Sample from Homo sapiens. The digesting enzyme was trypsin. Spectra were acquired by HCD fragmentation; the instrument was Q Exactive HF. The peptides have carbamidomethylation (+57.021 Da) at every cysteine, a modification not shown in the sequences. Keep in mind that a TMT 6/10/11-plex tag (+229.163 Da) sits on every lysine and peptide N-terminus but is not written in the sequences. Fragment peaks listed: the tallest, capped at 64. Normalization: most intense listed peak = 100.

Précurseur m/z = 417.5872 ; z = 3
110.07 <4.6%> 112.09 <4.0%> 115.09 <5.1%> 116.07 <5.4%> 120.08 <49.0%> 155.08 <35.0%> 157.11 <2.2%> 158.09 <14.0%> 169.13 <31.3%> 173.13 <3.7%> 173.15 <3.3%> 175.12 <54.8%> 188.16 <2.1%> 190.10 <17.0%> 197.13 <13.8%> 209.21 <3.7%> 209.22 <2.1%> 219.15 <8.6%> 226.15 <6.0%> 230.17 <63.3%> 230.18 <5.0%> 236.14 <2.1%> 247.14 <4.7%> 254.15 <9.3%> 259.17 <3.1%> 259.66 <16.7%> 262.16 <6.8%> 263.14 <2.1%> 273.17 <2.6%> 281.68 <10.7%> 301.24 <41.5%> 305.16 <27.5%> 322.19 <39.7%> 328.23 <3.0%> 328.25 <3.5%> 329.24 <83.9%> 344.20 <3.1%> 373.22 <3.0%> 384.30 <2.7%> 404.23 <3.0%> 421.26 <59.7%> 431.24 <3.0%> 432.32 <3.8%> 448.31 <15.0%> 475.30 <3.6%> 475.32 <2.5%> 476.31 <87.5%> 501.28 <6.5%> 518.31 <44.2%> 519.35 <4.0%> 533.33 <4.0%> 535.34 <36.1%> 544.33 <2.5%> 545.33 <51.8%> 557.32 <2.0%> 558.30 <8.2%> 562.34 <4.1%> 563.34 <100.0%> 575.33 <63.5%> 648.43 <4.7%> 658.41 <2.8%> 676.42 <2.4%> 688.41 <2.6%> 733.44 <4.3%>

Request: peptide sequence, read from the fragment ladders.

The neutral mass is 1249.740 Da for the 3+ precursor at m/z 417.5872.

y ladder as read from the C-terminus, with water plus a proton (19.018) as the base:
y1 175.12: +156.10 = R
y2 322.19: +147.07 = F
y3 421.26: +99.07 = V
y4 518.31: +97.05 = P
y5 575.33: +57.02 = G
y6 688.41: +113.08 = L/I
Delta (MH+ - last y): 562.34 = residues not identified by this step

Start at 1.007 (a proton) and follow the b series from the N-terminus:
b1 329.24: +328.23 = V with the terminal +229.16
b2 476.31: +147.07 = F
b3 563.34: +87.03 = S
b4 676.42: +113.08 = L/I
b5 733.44: +57.02 = G

Calculated mass 1249.739 Da; matched peptide VFSIGPVFR. The mass differences alone cannot distinguish L from I.

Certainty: 99%
Identified fragments: b3 563.34 | b2 476.31 | b1 329.24 | y5 575.33 | tag ion 230.17 | y3 421.26 | y1 175.12 | b3-H2O 545.33 | Imm-F 120.08 | y4 518.31 | a1 301.24 | y2 322.19 | a3 535.34 | internal GP 155.08 | internal PV-CO 169.13 | y2-NH3 305.16 | y4++ 259.66 | a2 448.31 | y1-NH3 158.09 | internal PV 197.13 | internal GPV 254.15 | internal VF-CO 219.15 | y5-NH3 558.30 | y4-NH3 501.28 | internal VF 247.14 | a4 648.43 | b5 733.44 | Imm-R-NH3 112.09 | internal PVF 344.20 | y3-NH3 404.23 | b4-H2O 658.41 | y6 688.41 | b4 676.42 | y1-H2O 157.11